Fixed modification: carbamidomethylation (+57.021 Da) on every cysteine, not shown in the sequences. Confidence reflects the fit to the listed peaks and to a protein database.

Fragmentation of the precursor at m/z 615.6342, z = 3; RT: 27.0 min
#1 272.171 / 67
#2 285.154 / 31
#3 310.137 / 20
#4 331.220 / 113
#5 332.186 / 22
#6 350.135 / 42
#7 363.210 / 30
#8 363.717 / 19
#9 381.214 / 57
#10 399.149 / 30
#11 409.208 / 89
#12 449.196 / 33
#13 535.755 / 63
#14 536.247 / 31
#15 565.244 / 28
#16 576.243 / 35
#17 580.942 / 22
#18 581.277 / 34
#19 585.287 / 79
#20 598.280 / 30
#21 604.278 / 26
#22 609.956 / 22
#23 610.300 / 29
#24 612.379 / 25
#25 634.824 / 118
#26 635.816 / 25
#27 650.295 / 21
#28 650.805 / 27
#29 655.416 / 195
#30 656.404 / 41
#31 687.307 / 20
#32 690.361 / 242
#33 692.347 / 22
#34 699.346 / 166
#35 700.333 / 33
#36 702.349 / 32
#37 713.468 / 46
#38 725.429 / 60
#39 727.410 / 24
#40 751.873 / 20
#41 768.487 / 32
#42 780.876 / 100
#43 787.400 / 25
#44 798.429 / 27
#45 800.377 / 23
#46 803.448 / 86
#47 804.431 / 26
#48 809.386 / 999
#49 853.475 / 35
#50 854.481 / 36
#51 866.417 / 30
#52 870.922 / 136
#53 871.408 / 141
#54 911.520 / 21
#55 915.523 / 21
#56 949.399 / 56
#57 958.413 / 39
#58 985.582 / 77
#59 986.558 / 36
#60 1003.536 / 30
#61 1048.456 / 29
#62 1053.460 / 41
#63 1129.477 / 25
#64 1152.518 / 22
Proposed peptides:
#1 NIGYEVVGGSEFFDRR - 0.90
Modifications: none
Chemical formula: C82H121N23O26
Calculated monoisotopic mass: 1843.8853 Da
Explained intensity: 42%
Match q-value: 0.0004
From protein: DNA 3'-5' helicase (MXAN_1992, Q1DAU6)
Species: Myxococcus xanthus
Measured neutral mass: 1843.881 Da
Identified fragments: y2 at 331.22; y9(2+) at 535.76; y10(2+) at 585.29; y11(2+) at 634.82; y12(2+) at 699.35; y13(2+) at 780.88; y14(2+) at 809.39; b3 at 285.15; y14-18(2+) at 800.38; p-17(3+) at 609.96; internal GYE at 350.14

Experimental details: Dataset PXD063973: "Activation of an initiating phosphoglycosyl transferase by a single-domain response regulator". Taxon: Myxococcus xanthus DK 1622. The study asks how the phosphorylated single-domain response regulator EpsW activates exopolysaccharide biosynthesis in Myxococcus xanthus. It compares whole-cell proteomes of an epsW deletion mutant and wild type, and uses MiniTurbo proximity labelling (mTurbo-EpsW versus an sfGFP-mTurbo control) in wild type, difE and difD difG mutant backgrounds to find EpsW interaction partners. Sample conditions: strain: DK1622 background; material: cells. Proteolytic enzyme: trypsin. Spectra were acquired by HCD fragmentation; the instrument was Orbitrap Exploris 480.